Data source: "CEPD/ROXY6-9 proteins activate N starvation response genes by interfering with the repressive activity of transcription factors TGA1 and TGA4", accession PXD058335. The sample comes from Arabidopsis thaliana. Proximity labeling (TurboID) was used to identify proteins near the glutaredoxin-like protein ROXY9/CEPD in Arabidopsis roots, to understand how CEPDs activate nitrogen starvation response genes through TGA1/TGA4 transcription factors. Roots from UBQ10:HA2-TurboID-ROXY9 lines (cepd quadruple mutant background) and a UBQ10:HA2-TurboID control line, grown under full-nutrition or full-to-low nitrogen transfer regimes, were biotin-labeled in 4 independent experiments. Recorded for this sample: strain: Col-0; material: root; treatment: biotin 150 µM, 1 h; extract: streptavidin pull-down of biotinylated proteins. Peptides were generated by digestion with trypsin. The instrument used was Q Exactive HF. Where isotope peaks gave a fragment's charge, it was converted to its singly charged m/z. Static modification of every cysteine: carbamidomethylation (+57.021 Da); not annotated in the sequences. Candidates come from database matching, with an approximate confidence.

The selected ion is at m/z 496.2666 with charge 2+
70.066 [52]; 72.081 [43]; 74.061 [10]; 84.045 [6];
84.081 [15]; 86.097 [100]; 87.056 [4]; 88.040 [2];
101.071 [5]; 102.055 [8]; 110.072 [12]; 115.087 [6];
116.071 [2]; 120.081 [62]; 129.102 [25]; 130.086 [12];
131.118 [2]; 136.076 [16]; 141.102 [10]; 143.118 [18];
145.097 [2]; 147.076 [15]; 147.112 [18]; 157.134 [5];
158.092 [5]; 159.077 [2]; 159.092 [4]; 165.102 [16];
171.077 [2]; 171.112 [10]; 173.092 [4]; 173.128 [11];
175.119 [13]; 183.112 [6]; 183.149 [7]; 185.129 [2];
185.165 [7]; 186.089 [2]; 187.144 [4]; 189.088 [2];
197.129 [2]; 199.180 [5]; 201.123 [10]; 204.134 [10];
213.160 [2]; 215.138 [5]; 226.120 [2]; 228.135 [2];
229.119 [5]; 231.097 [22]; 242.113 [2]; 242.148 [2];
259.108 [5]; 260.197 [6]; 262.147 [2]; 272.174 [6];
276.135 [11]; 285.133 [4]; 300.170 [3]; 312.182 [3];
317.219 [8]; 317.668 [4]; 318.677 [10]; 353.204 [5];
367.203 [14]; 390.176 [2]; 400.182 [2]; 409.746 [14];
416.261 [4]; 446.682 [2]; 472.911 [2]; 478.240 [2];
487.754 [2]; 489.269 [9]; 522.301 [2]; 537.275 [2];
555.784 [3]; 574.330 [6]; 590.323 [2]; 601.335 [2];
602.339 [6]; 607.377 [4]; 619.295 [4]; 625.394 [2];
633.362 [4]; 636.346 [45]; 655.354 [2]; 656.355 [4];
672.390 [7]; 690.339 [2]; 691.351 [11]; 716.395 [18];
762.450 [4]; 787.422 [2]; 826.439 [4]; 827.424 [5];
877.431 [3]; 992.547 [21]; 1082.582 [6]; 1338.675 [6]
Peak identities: 147.112 (y1); 204.134 (y2); 317.219 (y3); 489.269 (y5); 716.395 (y7); 276.135 (b2); 390.176 (b3); 129.102 (y1-H2O); 130.086 (y1-NH3); 826.439 (y8-H2O); 827.424 (y8-NH3); 259.108 (b2-NH3); 487.754 (p-NH3²⁺); 400.182 (int. NLGD); 84.045 (Imm-Q-NH3); 84.081 (Imm-K-NH3); 86.097 (Imm-L/I); 87.056 (Imm-N); 88.040 (Imm-D); 101.071 (Imm-Q); 120.081 (Imm-F)
First choice: FQNLGDIGK
Match confidence: 0.99
Next best: n/a
Modifications: none
Monoisotopic mass: 990.5134 Da
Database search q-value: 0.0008
Precursor neutral mass: 990.519 Da
Residues whose order the peaks leave open: F1-Q2, G5-D6